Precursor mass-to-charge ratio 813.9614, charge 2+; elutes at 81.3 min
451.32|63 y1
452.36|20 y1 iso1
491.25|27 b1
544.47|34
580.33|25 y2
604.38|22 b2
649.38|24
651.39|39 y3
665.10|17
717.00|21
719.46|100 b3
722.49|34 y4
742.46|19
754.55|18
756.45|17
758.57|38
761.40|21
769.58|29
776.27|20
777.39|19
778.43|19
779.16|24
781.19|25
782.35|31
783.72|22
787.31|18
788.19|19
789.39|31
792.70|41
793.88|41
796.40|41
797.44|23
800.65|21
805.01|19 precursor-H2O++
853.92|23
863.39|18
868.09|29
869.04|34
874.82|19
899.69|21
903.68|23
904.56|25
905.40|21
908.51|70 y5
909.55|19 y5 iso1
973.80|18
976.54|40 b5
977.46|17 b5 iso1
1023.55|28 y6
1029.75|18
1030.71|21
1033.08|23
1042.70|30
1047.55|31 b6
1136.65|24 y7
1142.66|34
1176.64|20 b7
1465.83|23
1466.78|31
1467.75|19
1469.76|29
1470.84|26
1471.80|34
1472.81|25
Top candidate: (+304.21)-WLDWAAEK(+304.21) 99%
Molecular formula: C65[13C]14H117N13[15N]4O19; Calculated mass: 1625.9063 Da; Error: +1.2 ppm; Explained intensity: 34%; Bond coverage: 7 of 7; From protein: Solute carrier family 15 member 2 (SLC15A2, Q16348); Position in protein: 280-287; Taxon: Homo sapiens; Neutral mass: 1625.908 Da

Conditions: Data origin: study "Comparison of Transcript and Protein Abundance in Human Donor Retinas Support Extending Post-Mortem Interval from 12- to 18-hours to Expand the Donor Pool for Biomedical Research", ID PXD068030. Sample: Homo sapiens. Sample details: material: retina (macular punch inferior to fovea); mixed in multiplex: post-mortem interval 12 h and 18 h, 7 donors; fraction: high pH fraction 32% acetonitrile. The proteins had been digested by trypsin. These are CID spectra acquired on Orbitrap Eclipse. Low-resolution MS/MS; allow 0.5 m/z on fragment masses.